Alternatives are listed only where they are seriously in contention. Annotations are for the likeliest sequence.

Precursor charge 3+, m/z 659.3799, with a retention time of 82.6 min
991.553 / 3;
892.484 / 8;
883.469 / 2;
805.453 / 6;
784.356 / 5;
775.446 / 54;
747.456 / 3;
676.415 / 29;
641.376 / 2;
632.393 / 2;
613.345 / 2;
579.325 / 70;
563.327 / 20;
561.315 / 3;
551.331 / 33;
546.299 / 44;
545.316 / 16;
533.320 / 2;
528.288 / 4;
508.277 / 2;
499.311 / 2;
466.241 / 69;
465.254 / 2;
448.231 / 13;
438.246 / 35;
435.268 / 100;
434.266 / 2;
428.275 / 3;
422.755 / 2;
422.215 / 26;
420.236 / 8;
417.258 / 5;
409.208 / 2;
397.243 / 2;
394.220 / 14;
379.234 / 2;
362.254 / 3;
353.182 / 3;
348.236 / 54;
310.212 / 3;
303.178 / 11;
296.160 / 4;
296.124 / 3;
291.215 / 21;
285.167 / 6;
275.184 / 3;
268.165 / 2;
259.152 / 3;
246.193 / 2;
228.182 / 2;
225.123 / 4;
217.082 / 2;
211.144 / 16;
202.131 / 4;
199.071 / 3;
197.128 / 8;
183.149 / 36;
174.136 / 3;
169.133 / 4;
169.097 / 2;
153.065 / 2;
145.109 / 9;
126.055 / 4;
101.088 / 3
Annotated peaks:
  291.215 y1 +K(+144.10)
  348.236 y2 +G
  435.268 y3 +S
  563.327 y4 +Q
  676.415 y5 +L
  805.453 y6 +E
  892.484 y7 +S
  991.553 y8 +V
  202.131 b1 +(+144.10)-G
  303.178 b2 +T
  466.241 b3 +Y
  579.325 b4 +I
  775.446 b6 +PV
  417.258 y3-H2O
  545.316 y4-H2O
  546.299 y4-NH3
  285.167 b2-H2O
  448.231 b3-H2O
  561.315 b4-H2O
  174.136 a1
  275.184 a2
  438.246 a3
  551.331 a4
  747.456 a6
  169.133 internal PV-CO
  183.149 internal IP-CO
  197.128 internal PV
  199.071 internal SE-H2O
  211.144 internal IP
  217.082 internal SE
  310.212 internal IPV
  397.243 internal PIVS
  145.109 tag ion
Peptide candidates: {"(+144.10)-GTYIPVPIVSELQSGK(+144.10)": "99%"}
Modifications: an iTRAQ 4-plex tag on the N-terminus and an iTRAQ 4-plex tag on K16 | Formula: C85[13C]6H150N20[15N]2O26 | Calculated mass: 1975.1234 Da | Precursor error: -2.8 ppm | Explained intensity: 86% | Bond coverage: 13 of 15 | From protein: Coagulation factor XIII A chain (F13A1, P00488) | Protein's organism: Homo sapiens | Order not fixed by the main ion series: P5-V6, P7-I8

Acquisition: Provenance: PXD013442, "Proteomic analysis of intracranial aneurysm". This sample is of Homo sapiens origin. Experimental condition: material: brain vessel tissue; groups in itraq mix: control and three intracranial aneurysm subgroups (pooled). Enzyme used for proteolysis: trypsin. Spectra were recorded on LTQ Orbitrap using HCD fragmentation.